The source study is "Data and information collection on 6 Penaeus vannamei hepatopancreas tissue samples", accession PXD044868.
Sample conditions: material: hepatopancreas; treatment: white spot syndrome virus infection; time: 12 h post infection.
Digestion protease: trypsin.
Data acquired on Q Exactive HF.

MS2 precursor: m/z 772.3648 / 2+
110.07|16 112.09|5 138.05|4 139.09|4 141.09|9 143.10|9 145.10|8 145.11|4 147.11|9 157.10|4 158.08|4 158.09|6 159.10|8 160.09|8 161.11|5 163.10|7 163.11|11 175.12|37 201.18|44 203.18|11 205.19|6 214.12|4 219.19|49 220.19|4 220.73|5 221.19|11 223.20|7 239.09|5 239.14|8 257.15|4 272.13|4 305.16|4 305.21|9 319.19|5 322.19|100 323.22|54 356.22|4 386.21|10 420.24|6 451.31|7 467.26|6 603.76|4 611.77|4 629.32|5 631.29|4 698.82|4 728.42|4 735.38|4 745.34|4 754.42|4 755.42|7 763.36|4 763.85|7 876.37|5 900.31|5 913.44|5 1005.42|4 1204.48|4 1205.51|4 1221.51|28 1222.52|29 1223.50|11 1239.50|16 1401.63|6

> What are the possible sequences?
(itraq8)-FSEMNHGDFR
Confidence in the match: 99%

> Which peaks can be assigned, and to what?
H immonium	110.07
R-NH3 immonium	112.09
y1-NH3	158.09
y1	175.12
y2-NH3	305.16
y2	322.19
b8²⁺	611.77
y5	631.29
y6	745.34
precursor-H2O²⁺	763.36
precursor-NH3²⁺	763.85
y7	876.37
b5	913.44
y8	1005.42
b8-NH3	1205.51

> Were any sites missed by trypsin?
None present.

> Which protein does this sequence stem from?
Aromatic-L-amino-acid decarboxylase (A0A6H1V5N8), residues 392 to 401 (shared; other genes: 1).

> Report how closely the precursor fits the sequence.
Error -2.7 ppm vs. calculated m/z 772.3669.